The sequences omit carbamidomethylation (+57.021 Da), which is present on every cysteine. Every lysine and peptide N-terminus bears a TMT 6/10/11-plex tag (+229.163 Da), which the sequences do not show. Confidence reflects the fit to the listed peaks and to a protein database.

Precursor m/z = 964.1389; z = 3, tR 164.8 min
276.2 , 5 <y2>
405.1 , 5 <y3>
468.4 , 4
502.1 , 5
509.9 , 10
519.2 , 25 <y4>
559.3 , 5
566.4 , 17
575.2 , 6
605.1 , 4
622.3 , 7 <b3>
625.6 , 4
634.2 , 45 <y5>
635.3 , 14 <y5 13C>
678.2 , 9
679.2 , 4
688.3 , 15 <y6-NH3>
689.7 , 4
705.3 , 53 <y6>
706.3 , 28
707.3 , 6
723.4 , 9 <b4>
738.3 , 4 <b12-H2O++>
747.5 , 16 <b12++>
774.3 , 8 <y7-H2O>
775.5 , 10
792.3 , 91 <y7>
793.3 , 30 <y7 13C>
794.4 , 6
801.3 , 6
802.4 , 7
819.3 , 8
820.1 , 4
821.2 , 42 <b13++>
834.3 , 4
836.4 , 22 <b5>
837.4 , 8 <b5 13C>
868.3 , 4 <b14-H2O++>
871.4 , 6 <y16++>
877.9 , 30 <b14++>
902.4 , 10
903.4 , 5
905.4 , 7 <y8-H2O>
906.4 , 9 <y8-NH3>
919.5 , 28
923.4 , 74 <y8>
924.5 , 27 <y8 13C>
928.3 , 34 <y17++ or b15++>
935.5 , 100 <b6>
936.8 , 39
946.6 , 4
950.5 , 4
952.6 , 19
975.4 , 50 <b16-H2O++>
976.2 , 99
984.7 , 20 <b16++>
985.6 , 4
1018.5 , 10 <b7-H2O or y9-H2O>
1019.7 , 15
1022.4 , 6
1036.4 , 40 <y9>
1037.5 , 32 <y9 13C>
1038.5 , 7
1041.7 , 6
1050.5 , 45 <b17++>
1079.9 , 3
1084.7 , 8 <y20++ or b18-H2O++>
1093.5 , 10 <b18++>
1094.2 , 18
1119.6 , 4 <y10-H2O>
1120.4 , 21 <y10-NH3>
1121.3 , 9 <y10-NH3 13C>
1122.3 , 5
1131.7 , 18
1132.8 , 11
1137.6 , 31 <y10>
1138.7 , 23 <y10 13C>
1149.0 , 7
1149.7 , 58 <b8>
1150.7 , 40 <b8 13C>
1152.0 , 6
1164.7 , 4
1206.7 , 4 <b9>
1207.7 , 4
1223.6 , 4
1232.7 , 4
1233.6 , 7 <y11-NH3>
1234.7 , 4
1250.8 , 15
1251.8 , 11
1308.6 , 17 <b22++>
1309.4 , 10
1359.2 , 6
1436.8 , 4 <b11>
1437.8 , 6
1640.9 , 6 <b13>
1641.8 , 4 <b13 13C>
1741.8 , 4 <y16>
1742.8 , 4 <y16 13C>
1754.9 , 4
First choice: NDYTLVTIGDDGFLTLMSADNETR
Est. probability: 0.99
Mods: only the fixed ones
Chemical formula: C121[13C]4H197N30[15N]O45S
Calculated monoisotopic mass: 2889.3905 Da
Share of listed intensity explained: 68%
Bond coverage: 18 of 23
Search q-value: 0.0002
Protein match: Eukaryotic translation initiation factor 5A (PAPYR_5314, A0ABQ8UHU4)
Protein's organism: Paratrimastix pyriformis
Neutral mass: 2889.395 Da

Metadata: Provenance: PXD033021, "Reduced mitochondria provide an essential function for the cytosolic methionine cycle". The sample was sourced from Paratrimastix pyriformis. Experimental condition: material: cells; tmt channels: differential centrifugation subcellular fractions (LOPIT). Protease used: trypsin. Instrument used: Orbitrap Fusion. Fragmentation used: CID. Expect fragment mass errors of up to 0.5 m/z.